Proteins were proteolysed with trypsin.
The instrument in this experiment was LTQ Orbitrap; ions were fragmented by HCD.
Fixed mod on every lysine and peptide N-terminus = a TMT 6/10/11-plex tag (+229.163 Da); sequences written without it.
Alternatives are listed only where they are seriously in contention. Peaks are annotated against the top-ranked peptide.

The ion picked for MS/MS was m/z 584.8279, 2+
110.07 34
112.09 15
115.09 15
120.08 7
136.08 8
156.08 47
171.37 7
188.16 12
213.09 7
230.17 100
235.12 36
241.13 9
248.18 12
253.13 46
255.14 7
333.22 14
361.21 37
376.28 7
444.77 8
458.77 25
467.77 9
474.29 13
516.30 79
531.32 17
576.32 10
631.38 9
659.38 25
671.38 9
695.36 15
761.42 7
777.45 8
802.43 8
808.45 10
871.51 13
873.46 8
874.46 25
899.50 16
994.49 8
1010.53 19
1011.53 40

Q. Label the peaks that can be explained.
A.
ion	m/z
y1	156.08
y2	253.13
y6	695.36
y7	808.45
b1	361.21
b2	474.29
b3	531.32
b4	659.38
b6 2+	458.77
y2-H2O	235.12
b6-NH3	899.50
a1	333.22
a4	631.38
precursor-NH3 2+	576.32
imm. H	110.07
imm. R-NH3	112.09
tag ion	230.17

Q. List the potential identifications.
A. MLGQTRPH
Match probability: 99%

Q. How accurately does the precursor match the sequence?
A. The calculated m/z comes out at 584.8266, for an error of +2.3 ppm.